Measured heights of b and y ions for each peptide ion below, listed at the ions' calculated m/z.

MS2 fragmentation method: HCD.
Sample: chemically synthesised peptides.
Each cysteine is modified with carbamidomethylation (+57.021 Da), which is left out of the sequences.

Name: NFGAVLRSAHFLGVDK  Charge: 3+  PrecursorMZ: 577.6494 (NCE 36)
147.113	450	y1
262.119	130	b2
262.140	669	y2
319.140	140	b3
361.208	150	y3
390.177	40	b4
408.224	30	y7++
418.230	689	y4
489.246	100	b5
531.314	360	y5
565.309	120	y10++
621.851	190	y11++
671.385	210	y12++
678.382	330	y6
706.904	250	y13++
735.415	999	y14++
808.949	120	y15++
815.441	120	y7
916.500	100	b9
973.510	50	y9

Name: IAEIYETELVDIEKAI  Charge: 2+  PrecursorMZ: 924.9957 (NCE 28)
132.102	10	y1
185.128	420	b2
203.139	40	y2
314.171	999	b3
331.234	210	y3
427.255	210	b4
460.277	150	y4
573.361	80	y5
590.318	70	b5
688.388	250	y6
711.872	10	y12++
719.361	50	b6
787.456	120	y7
820.409	30	b7
859.448	20	b15++
900.540	100	y8
949.451	100	b8
1029.583	80	y9
1062.535	70	b9
1130.630	180	y10
1161.604	50	b10
1259.673	200	y11
1276.631	40	b11
1422.736	370	y12
1535.820	80	y13
1664.863	40	y14
1735.900	20	y15

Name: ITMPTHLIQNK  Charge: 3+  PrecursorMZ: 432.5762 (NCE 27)
147.113	50	y1
215.139	130	b2
261.156	60	y2
376.724	110	y6++
389.214	50	y3
427.248	70	y7++
475.775	999	y8++
502.298	90	y4
541.295	519	y9++
591.819	350	y10++
615.382	100	y5
681.339	10	b6
752.441	90	y6
794.423	10	b7
853.489	70	y7
950.542	280	y8

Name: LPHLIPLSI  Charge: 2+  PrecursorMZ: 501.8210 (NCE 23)
132.102	310	y1
211.144	80	b2
219.134	999	y2
332.218	20	y3
336.216	120	b6++
348.203	40	b3
392.758	80	b7++
429.271	480	y4
436.274	290	b8++
445.279	20	y8++
461.287	150	b4
542.355	20	y5
574.371	799	b5
671.424	90	b6
784.508	859	b7
871.540	370	b8
889.551	30	y8

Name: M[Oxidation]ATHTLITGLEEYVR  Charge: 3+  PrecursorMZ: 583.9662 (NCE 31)
175.119	190	y1
219.080	20	b2
274.187	100	y2
279.621	60	b5++
336.163	90	b6++
392.705	20	b7++
404.714	30	y6++
437.251	300	y3
443.229	60	b8++
457.186	50	b4
471.739	50	b9++
483.748	30	y8++
558.234	180	b5
566.293	579	y4
671.318	539	b6
695.336	999	y5
784.402	280	b7
808.420	200	y6
865.441	569	y7
885.450	40	b8
942.471	220	b9
966.489	480	y8
1055.555	30	b10
1079.573	60	y9

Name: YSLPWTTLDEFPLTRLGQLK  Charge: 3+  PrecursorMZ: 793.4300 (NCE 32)
147.113	60	y1
251.103	260	b2
260.197	60	y2
445.277	50	y4
513.327	150	y9++
558.361	40	y5
586.861	130	y10++
651.382	80	y11++
708.896	130	y12++
714.462	40	y6
765.438	160	y13++
815.510	70	y7
815.962	350	y14++
866.486	759	y15++
928.594	30	y8
959.525	360	y16++
1008.052	999	y17++
1025.647	490	y9
1064.594	60	y18++
1108.110	40	y19++
1116.589	20	b19++
1172.715	140	y10
1301.758	130	y11
1416.785	140	y12
1529.869	50	y13
1630.916	40	y14
1731.964	40	y15

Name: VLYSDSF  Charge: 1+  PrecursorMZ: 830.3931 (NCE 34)
166.086	150	y1
213.160	999	b2
253.118	390	y2
368.145	60	y3
376.223	130	b3
455.177	60	y4
463.255	50	b4
578.282	40	b5
618.241	70	y5

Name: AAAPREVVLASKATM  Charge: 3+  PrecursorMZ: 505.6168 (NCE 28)
143.081	470	b2
150.058	170	y1
214.119	150	b3
251.106	60	y2
298.661	20	b6++
304.657	50	y6++
322.143	30	y3
348.195	230	b7++
361.199	190	y7++
397.730	150	b8++
410.733	20	y8++
450.238	140	y4
454.272	110	b9++
460.268	20	y9++
537.270	589	y5
596.315	110	b6
608.307	999	y6
632.872	50	b13++
651.366	709	y12++
683.396	60	b14++
686.884	739	y13++
695.383	719	b7
721.391	529	y7
722.403	350	y14++
794.452	939	b8
820.460	60	y8
907.536	130	b9
978.573	20	b10

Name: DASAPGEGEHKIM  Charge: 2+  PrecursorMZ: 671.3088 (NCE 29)
150.058	30	y1
187.071	270	b2
263.142	110	y2
274.103	420	b3
345.140	130	b4
391.237	80	y3
442.193	20	b5
450.716	20	y8++
499.242	999	y9++
528.296	80	y4
534.761	200	y10++
540.241	40	b11++
578.277	170	y11++
596.783	180	b12++
613.795	70	y12++
628.257	20	b7
714.360	60	y6
843.403	20	y7
900.424	70	y8
951.380	20	b10
997.477	659	y9
1068.514	50	y10
1079.475	40	b11
1155.546	30	y11

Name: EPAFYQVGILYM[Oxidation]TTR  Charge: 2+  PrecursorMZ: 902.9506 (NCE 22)
175.119	29	y1
276.167	29	y2
377.214	88	y3
445.208	88	b4
524.250	147	y4
608.271	88	b5
680.850	59	y11++
687.313	294	y5
736.330	88	b6
754.384	59	y12++
800.397	470	y6
835.398	206	b7
838.429	29	y14++
892.420	29	b8
913.481	118	y7
970.503	999	y8
1005.504	59	b9
1069.571	353	y9
1118.588	29	b10
1197.630	294	y10
1360.693	206	y11
1507.761	29	y12